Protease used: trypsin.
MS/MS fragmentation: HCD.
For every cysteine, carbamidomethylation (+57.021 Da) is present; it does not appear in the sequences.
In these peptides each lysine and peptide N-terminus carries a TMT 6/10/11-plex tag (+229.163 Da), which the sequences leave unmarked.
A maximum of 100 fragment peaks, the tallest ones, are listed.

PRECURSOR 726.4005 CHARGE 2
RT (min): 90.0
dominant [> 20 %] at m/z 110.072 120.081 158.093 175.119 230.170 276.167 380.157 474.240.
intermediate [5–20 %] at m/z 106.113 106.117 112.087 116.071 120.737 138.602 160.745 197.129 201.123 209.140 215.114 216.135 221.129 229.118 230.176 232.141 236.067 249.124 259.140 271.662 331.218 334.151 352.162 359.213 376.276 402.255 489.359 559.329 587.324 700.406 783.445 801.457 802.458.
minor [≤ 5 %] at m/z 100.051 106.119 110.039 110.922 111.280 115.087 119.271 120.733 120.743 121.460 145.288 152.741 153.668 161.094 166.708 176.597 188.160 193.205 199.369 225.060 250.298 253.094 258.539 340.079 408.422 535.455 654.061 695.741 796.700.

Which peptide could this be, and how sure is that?
EDLITFIDTR [near certain]

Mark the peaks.
y1: 175.119
y2: 276.167
b1: 359.213
b2: 474.240
b3: 587.324
b4: 700.406
b5: 801.457
y1-NH3: 158.093
y2-NH3: 259.140
b5-H2O: 783.445
a1: 331.218
a3: 559.329
int. DL-CO: 201.123
int. TF-CO: 221.129
int. DL: 229.118
int. TF: 249.124
Imm-R-NH3: 112.087
Imm-F: 120.081
intact tag: 230.170

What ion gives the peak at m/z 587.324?
Identity of m/z 587.324: b3 - the first 3 residues (EDL), charge 1+.

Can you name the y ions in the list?
y1 and y2.